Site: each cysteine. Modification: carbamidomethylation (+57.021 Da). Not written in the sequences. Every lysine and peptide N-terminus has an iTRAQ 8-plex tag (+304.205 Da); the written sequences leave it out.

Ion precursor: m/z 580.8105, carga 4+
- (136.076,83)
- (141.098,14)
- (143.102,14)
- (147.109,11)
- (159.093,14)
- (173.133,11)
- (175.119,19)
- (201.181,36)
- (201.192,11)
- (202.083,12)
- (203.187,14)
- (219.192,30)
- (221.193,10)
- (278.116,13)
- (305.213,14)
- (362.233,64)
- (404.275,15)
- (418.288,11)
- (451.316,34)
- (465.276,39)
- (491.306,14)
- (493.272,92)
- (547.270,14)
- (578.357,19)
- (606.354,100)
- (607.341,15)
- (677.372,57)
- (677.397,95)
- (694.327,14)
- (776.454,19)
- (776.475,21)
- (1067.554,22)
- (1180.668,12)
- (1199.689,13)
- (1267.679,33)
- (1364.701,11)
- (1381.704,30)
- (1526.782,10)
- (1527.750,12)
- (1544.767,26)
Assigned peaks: {"immonium Y": 136.076, "y1": 175.119, "NS internal": 202.083, "tag ion": 305.213, "b1": 362.233, "a2": 465.276, "b2": 493.272, "a3": 578.357, "b3": 606.354, "DEK internal": 677.372, "b4": 677.397, "b5": 776.454, "y6": 1067.554, "y7": 1180.668, "y8": 1267.679, "y9-NH3": 1364.701, "y9": 1381.704, "y10-H2O": 1526.782, "y10-NH3": 1527.750, "y10": 1544.767}
Peptide matches: {"GMLAVYNSLSEDEKR": 0.99}
PTMs: only the fixed ones
Formula: C86[13C]14H166N26[15N]2O32S
Monoisotopic mass: 2319.2354 Da
Mass error: -9.7 ppm
Explained intensity: 70%
Order not shown by the fragments: S10-K14

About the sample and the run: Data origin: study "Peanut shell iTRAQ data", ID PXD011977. This one is from Arachis hypogaea. Conditions of this sample: run type: fraction series; material: shell; extract: high-pH reversed-phase peptide fraction; itraq channels: mixed treatment conditions. enzyme=trypsin. Measurements were performed with TripleTOF 5600 as the instrument.